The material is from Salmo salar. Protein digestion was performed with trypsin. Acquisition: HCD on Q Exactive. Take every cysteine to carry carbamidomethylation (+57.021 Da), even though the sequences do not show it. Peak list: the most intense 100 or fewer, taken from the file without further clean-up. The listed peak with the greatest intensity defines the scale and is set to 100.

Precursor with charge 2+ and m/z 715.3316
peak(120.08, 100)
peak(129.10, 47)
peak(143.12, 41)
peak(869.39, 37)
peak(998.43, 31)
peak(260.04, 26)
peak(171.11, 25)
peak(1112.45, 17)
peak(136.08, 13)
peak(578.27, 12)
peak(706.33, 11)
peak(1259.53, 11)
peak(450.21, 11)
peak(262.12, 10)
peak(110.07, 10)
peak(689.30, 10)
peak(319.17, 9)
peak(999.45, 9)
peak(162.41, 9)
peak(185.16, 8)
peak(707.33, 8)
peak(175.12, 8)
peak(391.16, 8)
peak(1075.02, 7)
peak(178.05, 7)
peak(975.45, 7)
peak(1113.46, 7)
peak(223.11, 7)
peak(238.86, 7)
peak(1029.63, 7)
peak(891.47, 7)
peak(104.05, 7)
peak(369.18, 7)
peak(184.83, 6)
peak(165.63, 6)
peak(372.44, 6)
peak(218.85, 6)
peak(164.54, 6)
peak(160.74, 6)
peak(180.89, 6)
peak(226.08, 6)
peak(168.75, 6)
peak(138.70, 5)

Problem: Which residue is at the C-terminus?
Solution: R (arginine).

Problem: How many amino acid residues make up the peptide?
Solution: It contains 12 residues.

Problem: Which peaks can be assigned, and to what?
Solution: y1 = 175.12 | y3 = 319.17 | y4 = 450.21 | y5 = 578.27 | y6 = 706.33 | y7 = 869.39 | y8 = 998.43 | y10 = 1259.53 | b2 = 171.11 | y6-NH3 = 689.30 | a2 = 143.12 | int(FN) = 262.12 | int(FNE) = 391.16 | Imm-M = 104.05 | Imm-F = 120.08 | Imm-Y = 136.08 | y6 isotope = 707.33

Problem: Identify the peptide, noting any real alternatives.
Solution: AVFNEYQQMSGR
Confidence: 0.99

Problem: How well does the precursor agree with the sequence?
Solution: +2.1 ppm, based on a calculated m/z of 715.3301.

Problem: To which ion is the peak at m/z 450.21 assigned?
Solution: m/z 450.21 is labelled y4, which refers to the last 4 residues (MSGR), charge 1+.

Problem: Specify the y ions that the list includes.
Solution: y1, y3, y4, y5, y6, y7, y8 and y10.